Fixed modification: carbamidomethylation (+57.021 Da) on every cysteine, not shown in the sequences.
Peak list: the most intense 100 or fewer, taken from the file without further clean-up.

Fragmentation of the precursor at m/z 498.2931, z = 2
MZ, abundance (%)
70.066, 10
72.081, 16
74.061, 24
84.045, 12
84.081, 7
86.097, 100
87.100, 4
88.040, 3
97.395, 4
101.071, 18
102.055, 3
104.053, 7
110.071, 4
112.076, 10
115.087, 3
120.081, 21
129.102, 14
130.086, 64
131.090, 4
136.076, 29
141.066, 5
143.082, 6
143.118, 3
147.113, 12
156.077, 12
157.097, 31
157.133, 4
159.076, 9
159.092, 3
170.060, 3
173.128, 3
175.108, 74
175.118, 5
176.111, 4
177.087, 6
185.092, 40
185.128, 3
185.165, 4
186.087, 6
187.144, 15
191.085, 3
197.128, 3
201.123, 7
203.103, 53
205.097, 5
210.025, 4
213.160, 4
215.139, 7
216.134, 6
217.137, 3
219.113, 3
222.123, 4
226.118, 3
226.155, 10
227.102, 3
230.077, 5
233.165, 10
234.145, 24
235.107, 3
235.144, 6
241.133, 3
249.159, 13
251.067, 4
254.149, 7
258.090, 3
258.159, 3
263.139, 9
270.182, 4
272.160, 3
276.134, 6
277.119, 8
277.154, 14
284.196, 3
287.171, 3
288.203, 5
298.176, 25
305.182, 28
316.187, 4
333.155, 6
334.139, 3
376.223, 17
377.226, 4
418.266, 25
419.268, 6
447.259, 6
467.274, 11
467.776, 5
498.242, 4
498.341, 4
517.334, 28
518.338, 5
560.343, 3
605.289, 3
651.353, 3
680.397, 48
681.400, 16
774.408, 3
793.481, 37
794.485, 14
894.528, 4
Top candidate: TTLYVLASK (0.99)
Mods: none
Mass error: +1.8 ppm
Intensity explained: 74%
From protein: VWFA domain-containing protein (PLOB_00034570, A0ABN8S3K8)
Fragment ions: y1 = 147.113; y2 = 234.145; y3 = 305.182; y4 = 418.266; y5 = 517.334; y6 = 680.397; y7 = 793.481; y8 = 894.528; b2 = 203.103; b3 = 316.187; y1-H2O = 129.102; y1-NH3 = 130.086; y2-H2O = 216.134; y3-H2O = 287.171; y4-NH3++ = 201.123; b2-H2O = 185.092; b3-H2O = 298.176; a1 = 74.061; a2 = 175.108; int. AS-H2O = 141.066; int. LA-CO = 157.133; int. AS = 159.076; int. LA = 185.128; int. VL-CO = 185.165; int. TL-CO = 187.144; int. TL-H2O = 197.128; int. VL = 213.160; int. TL = 215.139; int. YV-CO = 235.144; int. LY-CO = 249.159; int. LAS-H2O = 254.149; int. YV = 263.139; int. LAS = 272.160; int. LY = 277.154; int. VLA = 284.196; int. LYV = 376.223; int. YVLA = 447.259; V immonium = 72.081; K-NH3 immonium = 84.081; L/I immonium = 86.097; Y immonium = 136.076; L/I immonium 13C = 87.100; y1-NH3 13C = 131.090; a2 13C = 176.111; int. LYV 13C = 377.226; y4 13C = 419.268; y5 13C = 518.338; y6 13C = 681.400; y7 13C = 794.485

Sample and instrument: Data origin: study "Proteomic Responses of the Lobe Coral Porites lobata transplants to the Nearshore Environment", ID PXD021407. Material from Porites lobata was analysed. Sample details: material: coral fragment; extract: host S9 post-mitochondrial protein fraction, tryptic digest. The proteins underwent trypsin digestion. Acquisition details: instrument Q Exactive, fragmentation HCD.